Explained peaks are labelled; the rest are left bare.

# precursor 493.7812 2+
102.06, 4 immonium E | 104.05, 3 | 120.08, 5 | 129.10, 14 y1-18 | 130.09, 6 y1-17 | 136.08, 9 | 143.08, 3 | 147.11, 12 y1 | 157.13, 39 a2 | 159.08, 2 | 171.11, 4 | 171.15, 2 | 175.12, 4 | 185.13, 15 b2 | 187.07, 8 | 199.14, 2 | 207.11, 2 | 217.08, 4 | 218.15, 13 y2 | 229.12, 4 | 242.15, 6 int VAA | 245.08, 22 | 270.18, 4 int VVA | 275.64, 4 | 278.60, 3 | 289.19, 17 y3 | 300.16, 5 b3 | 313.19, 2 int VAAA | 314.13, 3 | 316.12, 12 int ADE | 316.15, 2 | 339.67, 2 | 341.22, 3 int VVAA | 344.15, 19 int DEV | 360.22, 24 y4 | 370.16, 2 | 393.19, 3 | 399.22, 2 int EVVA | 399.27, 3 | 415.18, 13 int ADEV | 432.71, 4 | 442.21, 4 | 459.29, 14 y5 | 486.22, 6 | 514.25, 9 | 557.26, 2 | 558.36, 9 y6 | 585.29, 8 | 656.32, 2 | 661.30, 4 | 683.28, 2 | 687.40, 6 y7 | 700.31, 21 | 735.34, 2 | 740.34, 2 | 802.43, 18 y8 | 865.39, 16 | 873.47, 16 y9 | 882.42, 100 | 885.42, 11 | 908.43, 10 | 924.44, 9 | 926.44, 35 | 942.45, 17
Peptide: IADEVVAAAK
Certainty: 99%
Next best: none
Formula: C43H75N11O15
Calculated monoisotopic mass: 985.5444 Da
Mass error: +3.5 ppm
Explained intensity: 43%
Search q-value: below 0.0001
Neutral mass: 985.548 Da

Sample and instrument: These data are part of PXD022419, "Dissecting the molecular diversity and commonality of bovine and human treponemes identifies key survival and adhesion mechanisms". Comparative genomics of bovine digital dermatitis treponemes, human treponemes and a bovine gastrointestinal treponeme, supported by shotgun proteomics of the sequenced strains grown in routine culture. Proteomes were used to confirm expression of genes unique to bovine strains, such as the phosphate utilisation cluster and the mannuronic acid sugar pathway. Cleaved with trypsin. The data come from Q Exactive.